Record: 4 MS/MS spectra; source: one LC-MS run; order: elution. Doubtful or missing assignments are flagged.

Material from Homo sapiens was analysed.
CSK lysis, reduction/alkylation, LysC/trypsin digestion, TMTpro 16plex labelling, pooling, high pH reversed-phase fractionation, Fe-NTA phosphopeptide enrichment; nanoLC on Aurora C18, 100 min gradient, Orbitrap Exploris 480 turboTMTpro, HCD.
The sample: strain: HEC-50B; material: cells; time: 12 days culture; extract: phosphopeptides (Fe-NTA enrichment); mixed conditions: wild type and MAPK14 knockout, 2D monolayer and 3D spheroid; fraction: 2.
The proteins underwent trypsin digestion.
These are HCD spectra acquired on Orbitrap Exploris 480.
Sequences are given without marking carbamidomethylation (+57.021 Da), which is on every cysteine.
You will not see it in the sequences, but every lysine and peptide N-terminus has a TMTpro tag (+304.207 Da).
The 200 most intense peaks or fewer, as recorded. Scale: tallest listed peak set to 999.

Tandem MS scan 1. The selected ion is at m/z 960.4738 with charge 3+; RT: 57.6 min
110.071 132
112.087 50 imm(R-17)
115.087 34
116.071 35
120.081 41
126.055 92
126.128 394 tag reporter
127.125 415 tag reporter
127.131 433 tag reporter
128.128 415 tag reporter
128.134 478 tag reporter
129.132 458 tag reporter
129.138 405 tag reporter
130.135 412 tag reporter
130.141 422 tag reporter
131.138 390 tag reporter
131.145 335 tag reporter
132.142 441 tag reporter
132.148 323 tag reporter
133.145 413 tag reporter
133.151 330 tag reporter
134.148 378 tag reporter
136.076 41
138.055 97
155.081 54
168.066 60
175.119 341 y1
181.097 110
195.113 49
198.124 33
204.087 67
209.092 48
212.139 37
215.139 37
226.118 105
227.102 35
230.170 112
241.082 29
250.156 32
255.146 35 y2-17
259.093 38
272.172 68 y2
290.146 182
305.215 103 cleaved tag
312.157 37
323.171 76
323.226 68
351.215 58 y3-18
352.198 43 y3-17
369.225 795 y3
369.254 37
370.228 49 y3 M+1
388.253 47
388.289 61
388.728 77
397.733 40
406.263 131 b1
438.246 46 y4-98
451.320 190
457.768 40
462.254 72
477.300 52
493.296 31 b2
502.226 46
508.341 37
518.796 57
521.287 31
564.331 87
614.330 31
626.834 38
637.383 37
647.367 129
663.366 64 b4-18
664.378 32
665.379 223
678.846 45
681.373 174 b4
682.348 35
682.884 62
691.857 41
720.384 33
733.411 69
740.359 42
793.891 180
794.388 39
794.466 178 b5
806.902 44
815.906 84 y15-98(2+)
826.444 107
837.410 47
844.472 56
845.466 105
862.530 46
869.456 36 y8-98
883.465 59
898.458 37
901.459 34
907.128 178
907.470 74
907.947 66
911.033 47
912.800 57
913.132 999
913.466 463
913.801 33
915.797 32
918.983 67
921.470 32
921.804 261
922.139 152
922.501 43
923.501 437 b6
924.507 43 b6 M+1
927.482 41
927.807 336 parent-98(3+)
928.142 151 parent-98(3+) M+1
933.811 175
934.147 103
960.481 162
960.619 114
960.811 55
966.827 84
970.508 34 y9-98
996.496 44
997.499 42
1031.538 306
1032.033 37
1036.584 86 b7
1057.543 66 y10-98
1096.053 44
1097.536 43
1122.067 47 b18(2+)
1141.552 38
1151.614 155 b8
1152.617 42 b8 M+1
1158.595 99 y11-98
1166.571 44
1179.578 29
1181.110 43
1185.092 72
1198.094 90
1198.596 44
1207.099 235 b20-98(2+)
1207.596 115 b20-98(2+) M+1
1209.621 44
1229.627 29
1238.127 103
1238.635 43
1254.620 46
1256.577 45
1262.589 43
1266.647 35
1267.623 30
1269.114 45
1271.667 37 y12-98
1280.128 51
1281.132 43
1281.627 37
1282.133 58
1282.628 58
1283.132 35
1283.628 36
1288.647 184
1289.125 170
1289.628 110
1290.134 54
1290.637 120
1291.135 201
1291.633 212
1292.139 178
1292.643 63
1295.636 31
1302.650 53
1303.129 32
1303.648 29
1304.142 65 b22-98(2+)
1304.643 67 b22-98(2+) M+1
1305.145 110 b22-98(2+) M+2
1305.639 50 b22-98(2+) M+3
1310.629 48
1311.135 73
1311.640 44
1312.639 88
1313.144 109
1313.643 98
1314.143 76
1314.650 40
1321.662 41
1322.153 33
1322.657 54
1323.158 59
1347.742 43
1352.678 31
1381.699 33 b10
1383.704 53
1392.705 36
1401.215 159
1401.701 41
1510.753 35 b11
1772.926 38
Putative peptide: TSSTLEIDTEELTSTSSRTS(ph)PPR
Certainty: 85%
Other contenders: none
Precursor error: +7.9 ppm | Protein: E3 ubiquitin-protein ligase HECW2 (HECW2, Q9P2P5) | Protein positions: 388-410 | Order not shown by the fragments: S3-T4, T9-E10, L12-R18, T19-S20

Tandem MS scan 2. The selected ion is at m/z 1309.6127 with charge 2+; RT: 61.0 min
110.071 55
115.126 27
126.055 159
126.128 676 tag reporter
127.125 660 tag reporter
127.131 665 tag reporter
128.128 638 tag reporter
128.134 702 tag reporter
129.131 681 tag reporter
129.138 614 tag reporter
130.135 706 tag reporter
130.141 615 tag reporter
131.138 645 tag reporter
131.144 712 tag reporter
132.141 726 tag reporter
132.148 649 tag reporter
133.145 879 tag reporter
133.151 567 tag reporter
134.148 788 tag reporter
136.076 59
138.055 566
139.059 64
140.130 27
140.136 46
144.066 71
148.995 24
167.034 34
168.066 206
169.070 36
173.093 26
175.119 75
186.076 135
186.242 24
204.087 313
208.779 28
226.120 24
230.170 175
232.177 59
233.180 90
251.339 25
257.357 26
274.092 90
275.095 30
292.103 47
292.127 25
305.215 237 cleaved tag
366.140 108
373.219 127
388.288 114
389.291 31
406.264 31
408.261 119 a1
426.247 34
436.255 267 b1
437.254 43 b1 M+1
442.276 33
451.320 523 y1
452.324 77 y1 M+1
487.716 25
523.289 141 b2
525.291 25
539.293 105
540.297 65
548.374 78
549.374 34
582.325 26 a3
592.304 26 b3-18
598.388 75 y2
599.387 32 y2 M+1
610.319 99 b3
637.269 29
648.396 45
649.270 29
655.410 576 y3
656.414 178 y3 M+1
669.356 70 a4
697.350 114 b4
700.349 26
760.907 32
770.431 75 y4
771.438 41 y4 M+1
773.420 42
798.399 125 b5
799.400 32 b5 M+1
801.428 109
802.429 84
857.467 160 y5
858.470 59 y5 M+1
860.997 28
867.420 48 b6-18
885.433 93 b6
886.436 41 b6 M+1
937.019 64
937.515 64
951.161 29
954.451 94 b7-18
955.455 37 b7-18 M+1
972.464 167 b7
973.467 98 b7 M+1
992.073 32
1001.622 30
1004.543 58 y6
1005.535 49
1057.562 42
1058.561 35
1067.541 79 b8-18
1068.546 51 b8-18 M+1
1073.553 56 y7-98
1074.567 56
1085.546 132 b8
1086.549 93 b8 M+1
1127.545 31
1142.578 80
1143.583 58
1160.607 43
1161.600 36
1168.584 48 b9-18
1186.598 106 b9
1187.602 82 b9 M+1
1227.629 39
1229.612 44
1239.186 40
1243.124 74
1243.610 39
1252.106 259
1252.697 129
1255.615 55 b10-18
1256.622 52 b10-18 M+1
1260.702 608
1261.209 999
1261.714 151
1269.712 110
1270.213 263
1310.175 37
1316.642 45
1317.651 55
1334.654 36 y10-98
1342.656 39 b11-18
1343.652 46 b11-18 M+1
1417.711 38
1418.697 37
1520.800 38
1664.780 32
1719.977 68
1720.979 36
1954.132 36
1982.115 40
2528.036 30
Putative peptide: MSSSTSSLTSSSS(ph)FSDGFK
Certainty: 70%
Other contenders: MSSSTSSLTSSS(ph)SFSDGFK (15%); MSSSTSSLTS(ph)SSSFSDGFK (5%); MSSSTSSLTSS(ph)SSFSDGFK (5%)
These differ only in where the modification sits.
Protein: Protein TANC1 (TANC1, Q9C0D5) | Protein positions: 1675-1693

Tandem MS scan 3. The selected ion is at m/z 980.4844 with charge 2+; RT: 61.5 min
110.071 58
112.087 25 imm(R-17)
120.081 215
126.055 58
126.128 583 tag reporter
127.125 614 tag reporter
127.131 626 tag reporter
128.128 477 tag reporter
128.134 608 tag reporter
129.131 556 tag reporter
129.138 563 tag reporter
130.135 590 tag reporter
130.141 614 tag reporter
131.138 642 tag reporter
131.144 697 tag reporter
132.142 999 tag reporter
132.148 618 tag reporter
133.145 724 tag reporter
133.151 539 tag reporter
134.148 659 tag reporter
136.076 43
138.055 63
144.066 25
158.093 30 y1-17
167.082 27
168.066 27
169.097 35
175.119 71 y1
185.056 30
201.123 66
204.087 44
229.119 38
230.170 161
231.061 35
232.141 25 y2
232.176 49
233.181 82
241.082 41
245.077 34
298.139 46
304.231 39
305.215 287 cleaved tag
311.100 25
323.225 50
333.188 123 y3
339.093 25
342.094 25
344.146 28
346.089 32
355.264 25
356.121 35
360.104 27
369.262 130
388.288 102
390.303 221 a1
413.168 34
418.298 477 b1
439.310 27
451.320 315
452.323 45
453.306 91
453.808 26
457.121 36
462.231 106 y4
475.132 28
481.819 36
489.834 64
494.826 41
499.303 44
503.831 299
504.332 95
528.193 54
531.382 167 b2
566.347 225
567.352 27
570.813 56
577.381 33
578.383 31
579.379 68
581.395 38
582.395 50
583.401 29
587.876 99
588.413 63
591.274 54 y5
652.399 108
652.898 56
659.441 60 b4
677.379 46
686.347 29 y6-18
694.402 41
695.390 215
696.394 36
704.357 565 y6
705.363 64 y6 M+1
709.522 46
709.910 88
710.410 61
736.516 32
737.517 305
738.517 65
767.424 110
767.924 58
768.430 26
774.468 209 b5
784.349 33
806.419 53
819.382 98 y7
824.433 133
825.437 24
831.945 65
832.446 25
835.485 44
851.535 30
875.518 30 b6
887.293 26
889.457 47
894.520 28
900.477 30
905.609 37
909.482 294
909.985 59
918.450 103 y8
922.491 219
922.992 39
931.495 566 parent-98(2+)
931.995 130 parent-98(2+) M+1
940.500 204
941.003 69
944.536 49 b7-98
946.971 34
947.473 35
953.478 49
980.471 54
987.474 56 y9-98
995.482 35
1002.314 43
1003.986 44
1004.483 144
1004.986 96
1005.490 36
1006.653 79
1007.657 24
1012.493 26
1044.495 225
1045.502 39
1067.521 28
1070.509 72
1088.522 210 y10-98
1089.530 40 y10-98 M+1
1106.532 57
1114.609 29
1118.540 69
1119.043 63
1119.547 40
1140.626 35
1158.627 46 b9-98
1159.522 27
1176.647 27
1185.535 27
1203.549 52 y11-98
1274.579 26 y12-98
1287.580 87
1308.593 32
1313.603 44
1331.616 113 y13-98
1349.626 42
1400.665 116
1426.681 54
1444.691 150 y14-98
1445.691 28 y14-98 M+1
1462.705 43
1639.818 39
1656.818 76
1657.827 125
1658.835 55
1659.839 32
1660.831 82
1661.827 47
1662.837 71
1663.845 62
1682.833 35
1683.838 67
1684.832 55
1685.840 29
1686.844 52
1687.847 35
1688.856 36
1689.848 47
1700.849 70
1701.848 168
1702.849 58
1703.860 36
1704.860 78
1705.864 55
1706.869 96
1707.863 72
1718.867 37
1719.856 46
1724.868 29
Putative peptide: ILGADTS(ph)VDLEETGR
Certainty: 90%
Other contenders: ILGADT(ph)SVDLEETGR (5%)
These differ only in where the modification sits.
Precursor error: +1.0 ppm | Protein: ATP synthase F(1) complex subunit alpha, mitochondrial (ATP5F1A, P25705) | Protein positions: 59-73 | Order not shown by the fragments: G3-A4

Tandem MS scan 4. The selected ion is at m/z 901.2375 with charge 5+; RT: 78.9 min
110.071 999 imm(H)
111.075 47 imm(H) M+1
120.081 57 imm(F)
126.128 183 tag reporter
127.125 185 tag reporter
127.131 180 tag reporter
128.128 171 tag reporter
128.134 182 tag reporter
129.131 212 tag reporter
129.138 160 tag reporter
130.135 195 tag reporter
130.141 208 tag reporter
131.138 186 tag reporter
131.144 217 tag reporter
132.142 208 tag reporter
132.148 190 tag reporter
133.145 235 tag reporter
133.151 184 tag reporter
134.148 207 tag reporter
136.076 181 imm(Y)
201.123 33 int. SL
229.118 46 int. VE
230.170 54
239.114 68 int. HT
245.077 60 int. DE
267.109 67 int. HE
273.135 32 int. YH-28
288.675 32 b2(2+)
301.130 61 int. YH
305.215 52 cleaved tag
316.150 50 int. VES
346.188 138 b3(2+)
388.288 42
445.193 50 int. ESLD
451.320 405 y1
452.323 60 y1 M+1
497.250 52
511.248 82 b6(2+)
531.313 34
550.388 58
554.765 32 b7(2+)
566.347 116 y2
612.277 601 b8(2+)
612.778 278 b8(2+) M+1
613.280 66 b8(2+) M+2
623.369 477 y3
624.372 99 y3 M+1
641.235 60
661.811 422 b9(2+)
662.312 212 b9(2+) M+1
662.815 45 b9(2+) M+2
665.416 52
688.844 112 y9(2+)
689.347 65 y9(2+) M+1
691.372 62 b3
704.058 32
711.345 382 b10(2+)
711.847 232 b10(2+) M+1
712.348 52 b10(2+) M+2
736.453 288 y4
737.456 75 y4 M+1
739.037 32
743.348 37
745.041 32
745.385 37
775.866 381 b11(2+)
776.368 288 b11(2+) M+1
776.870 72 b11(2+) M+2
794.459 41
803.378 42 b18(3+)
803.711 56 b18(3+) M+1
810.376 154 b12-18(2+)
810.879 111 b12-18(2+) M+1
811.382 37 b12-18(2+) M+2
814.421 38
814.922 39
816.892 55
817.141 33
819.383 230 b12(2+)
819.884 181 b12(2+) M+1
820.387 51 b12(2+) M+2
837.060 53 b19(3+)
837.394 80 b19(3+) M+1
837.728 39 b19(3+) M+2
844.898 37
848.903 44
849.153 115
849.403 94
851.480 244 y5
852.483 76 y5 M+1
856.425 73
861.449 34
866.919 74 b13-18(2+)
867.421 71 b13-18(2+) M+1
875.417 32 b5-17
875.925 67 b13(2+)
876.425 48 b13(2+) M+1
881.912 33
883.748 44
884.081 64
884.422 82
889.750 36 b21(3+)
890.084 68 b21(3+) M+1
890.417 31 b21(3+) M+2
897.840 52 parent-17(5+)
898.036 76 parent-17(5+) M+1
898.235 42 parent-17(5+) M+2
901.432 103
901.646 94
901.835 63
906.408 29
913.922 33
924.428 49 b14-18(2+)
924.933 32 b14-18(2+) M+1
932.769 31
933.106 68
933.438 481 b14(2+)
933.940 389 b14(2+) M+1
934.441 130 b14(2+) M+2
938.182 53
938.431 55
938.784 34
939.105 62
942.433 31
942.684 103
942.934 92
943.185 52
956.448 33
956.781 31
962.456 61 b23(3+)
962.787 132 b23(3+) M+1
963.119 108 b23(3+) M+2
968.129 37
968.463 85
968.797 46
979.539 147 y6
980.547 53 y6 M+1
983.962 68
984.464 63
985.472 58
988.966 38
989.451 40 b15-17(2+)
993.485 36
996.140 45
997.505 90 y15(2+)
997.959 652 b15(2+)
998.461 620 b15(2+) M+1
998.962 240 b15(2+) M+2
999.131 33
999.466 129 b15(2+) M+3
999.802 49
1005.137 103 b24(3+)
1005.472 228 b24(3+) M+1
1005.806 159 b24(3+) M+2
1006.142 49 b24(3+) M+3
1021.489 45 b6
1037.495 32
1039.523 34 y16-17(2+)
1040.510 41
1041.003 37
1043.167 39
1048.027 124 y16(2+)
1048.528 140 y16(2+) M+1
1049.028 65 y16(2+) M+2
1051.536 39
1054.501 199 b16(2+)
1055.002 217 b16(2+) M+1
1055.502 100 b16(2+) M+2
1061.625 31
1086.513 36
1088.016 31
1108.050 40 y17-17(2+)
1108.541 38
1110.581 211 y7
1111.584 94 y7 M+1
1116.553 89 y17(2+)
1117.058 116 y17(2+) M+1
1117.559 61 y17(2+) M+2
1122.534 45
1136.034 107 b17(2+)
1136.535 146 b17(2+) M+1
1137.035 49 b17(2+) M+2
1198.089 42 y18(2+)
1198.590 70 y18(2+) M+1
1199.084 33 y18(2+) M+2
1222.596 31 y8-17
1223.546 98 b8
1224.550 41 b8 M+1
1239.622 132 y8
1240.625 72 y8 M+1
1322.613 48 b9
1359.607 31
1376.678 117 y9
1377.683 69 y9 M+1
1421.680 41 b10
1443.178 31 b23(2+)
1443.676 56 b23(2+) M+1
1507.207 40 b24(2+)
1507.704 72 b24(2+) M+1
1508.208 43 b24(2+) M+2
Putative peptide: RDDSNESDVVESLDEIYHTGTFAQIHEMQDLGDK
Certainty: 99%
Other contenders: none
Precursor error: +0.8 ppm | Protein: Lon protease homolog, mitochondrial (LONP1, P36776) | Protein positions: 170-203 | Order not shown by the fragments: R1-D2, S4-E6, G20-T21, F22-A23